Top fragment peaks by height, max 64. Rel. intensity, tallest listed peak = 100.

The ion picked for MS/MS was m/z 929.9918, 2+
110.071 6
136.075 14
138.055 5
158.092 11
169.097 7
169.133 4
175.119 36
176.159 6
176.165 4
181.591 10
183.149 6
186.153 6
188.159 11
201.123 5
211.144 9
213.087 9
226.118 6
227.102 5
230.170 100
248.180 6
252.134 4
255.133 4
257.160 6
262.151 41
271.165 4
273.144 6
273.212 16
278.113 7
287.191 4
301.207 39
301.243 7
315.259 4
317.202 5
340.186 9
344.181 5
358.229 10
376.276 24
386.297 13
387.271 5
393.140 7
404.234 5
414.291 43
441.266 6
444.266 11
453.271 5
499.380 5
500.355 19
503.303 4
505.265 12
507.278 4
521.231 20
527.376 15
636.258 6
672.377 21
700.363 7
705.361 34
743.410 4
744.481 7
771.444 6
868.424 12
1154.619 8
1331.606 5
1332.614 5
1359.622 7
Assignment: [+229.1629]-SSVSDYVNYDIIVR
Certainty: firm
PTMs: a TMT 6/10/11-plex tag on the N-terminus
Chemical formula: C80[13C]4H132N19[15N]O27
Calculated monoisotopic mass: 1857.9675 Da
Explained intensity: 37%
From protein: Sphingosine 1-phosphate receptor 1 (S1PR1, A0A8D1ERA1)
Residues: 14-27
Protein's organism: Sus scrofa
Precursor neutral mass: 1857.969 Da
Order taken from the database: S4-D5, V7-D10, I12-V13
Marked peaks: y(1) at 175.119; y(3) at 387.271; y(4) at 500.355; y(9) at 1154.619; b(1) at 317.202; b(2) at 404.234; b(3) at 503.303; b(5) at 705.361; b(6) at 868.424; b(10) at 1359.622; y(1)-NH3 at 158.092; y(2)-NH3 at 257.160; internal NYD at 393.140; internal YDII at 505.265; imm Y at 136.075; cleaved tag at 230.170
Likely interfering peptide: [+229.1629]-ALLPLELQDDGSDSR [z=2] - y(2) at 262.151; b(2) at 414.291; y(5) at 521.231; b(3) at 527.376; y(6) at 636.258; y(12) at 1331.606

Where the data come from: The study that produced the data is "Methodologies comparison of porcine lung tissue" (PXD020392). The sample was sourced from Sus scrofa domesticus. Experimental condition: material: lung tissue; tmt mix: control and hydrogen sulfide inhalation lung samples; fraction: fraction 4. Proteins were digested with trypsin. For these measurements the instrument was Orbitrap Fusion Lumos and fragmentation was done by HCD.